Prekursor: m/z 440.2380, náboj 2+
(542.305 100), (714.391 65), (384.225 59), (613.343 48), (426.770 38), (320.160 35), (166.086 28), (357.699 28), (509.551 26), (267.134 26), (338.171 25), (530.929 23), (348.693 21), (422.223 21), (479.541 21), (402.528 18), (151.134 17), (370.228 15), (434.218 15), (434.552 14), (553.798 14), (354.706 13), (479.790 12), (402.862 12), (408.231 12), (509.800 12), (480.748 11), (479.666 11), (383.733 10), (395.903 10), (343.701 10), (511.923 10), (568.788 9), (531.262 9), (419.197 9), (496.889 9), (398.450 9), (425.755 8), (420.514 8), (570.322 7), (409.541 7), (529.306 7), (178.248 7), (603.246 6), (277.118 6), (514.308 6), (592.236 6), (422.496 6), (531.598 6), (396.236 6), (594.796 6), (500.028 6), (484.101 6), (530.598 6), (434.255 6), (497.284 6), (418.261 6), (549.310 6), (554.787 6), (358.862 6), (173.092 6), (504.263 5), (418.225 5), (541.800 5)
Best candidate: ARSAGVATF (prob. 80%) / TGRGGLATF (prob. 10%)
The evidence is split between these peptides.
Observed mass: 878.461 Da
Interpreted peaks, assuming the first:
(542.305 100) b(6), (714.391 65) b(8), (384.225 59) ?, (613.343 48) b(7), (426.770 38) ?, (320.160 35) y(3)-H2O, (166.086 28) y(1), (357.699 28) b(8)++, (509.551 26) ?, (267.134 26) y(2), (338.171 25) y(3), (530.929 23) ?, (348.693 21) b(8)-H2O++, (422.223 21) ?, (479.541 21) ?, (402.528 18) ?, (151.134 17) ?, (370.228 15) ?, (434.218 15) ?, (434.552 14) ?, (553.798 14) ?, (354.706 13) ?, (479.790 12) ?, (402.862 12) ?, (408.231 12) ?, (509.800 12) ?, (480.748 11) ?, (479.666 11) ?, (383.733 10) ?, (395.903 10) ?, (343.701 10) ?, (511.923 10) ?, (568.788 9) ?, (531.262 9) ?, (419.197 9) ?, (496.889 9) ?, (398.450 9) ?, (425.755 8) ?, (420.514 8) ?, (570.322 7) ?, (409.541 7) ?, (529.306 7) ?, (178.248 7) ?, (603.246 6) ?, (277.118 6) ?, (514.308 6) a(6), (592.236 6) ?, (422.496 6) ?, (531.598 6) ?, (396.236 6) ?, (594.796 6) ?, (500.028 6) ?, (484.101 6) ?, (530.598 6) ?, (434.255 6) ?, (497.284 6) ?, (418.261 6) ?, (549.310 6) ?, (554.787 6) ?, (358.862 6) ?, (173.092 6) ?, (504.263 5) ?, (418.225 5) ?, (541.800 5) ?

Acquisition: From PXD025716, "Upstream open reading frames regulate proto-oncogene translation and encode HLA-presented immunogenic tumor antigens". The biological source of the sample is Homo sapiens. Recorded for this sample: material: CD34-enriched hematopoietic progenitor cells from mobilized blood; clinical group: benign (no hematological malignancy); extract: HLA class I peptides (W6/32 immunoaffinity); method: nano-LC-MS/MS, Orbitrap Fusion Lumos, CID, positive. Peptides analyzed as is, no protease digest. Fragmented by CID.